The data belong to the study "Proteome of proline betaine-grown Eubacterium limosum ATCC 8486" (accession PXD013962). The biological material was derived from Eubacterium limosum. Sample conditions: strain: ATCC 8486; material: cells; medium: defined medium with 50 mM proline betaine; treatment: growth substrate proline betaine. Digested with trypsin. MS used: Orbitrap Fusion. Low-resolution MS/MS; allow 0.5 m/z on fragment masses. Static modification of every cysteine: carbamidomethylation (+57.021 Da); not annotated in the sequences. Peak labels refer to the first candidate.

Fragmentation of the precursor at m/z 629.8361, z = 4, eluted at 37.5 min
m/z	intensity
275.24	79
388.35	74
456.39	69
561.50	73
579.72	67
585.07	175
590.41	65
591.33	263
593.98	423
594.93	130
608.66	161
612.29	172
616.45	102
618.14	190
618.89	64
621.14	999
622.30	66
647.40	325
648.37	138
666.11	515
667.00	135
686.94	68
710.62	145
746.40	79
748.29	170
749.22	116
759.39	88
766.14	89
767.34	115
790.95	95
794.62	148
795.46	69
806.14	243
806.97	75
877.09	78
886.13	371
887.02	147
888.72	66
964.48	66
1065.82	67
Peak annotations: 275.24 y3, 388.35 y4, 590.41 y6, 593.98 b12(2+), 647.40 y7, 648.37 y7+i, 666.11 y15(2+), 746.40 y8, 766.14 y17(2+), 794.62 y18(2+), 806.14 b17-H2O(2+), 877.09 b19-H2O(2+), 886.13 b19(2+)
Match: KIPGVDMSTGSLGQGISAAVGMALGAK (high, 90%)
Modified residues: none
Formula: C107H186N30O35S2
Precursor mass error: +0.6 ppm
Matched intensity: 40%
Cleavages seen: 8 of 26
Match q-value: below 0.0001
Precursor neutral mass: 2515.315 Da
Residues the ladder does not order: K1-T9, S11-L12, G13-A19, M22-A23, G25-K27